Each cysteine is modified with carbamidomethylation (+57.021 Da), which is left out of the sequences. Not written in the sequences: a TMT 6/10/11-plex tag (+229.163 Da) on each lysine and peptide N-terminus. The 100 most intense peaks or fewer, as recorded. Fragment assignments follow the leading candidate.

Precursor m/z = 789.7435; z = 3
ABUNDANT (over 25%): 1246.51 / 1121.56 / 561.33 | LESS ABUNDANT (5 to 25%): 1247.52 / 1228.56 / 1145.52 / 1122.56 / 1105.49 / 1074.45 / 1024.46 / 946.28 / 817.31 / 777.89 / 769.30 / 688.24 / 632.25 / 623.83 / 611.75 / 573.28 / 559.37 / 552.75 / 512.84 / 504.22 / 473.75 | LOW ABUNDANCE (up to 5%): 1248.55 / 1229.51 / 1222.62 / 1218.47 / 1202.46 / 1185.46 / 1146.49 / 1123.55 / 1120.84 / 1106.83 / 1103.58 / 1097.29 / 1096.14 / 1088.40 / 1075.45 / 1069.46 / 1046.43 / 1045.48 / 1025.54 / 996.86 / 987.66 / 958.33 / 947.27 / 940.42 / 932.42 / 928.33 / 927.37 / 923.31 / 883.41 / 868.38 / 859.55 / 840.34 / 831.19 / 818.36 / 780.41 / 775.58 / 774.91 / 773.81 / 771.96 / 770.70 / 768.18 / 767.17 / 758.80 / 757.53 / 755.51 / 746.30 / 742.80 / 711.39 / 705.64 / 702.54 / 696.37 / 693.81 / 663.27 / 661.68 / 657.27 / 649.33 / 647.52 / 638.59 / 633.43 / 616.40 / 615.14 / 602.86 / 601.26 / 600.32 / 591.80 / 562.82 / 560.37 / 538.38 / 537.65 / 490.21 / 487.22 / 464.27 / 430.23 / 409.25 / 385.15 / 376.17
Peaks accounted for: y1 = 376.17, b2 = 430.23, y2-NH3 = 487.22, y2 = 504.22, b3 = 559.37, b3 iso1 = 560.37, y8++ = 561.33, b8++ = 573.28, y9++ = 611.75, y3 = 632.25, y3 iso1 = 633.43, b4 = 688.24, y11++ = 711.39, y4 = 769.30, b5 = 817.31, b5 iso1 = 818.36, b14++ = 868.38, y6 = 927.37, b15++ = 932.42, b6 = 946.28, b6 iso1 = 947.27, y7 = 1024.46, y7 iso1 = 1025.54, b7 = 1074.45, b7 iso1 = 1075.45, y8 = 1121.56, y8 iso1 = 1122.56, b8 = 1145.52, b8 iso1 = 1146.49, y9 = 1222.62, b9-H2O = 1228.56, b9 = 1246.51, b9 iso1 = 1247.52
Assignment: SLEEEEQATPPSAHQQK, 99%
Chemical formula: C95[13C]8H165N25[15N]2O36
Calculated monoisotopic mass: 2366.2120 Da
Mass error: -1.4 ppm
Matched intensity: 67%
Species: Sus scrofa
Neutral mass: 2366.209 Da
Residues the ladder does not order: S1-L2, S12-A13

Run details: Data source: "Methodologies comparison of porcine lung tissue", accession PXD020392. Species sampled: Sus scrofa domesticus. Experimental condition: material: lung tissue; tmt mix: control and hydrogen sulfide inhalation lung samples; fraction: fraction 4. The proteins underwent trypsin digestion. Instrument: Orbitrap Fusion Lumos, CID. Fragment tolerance: 0.5 m/z.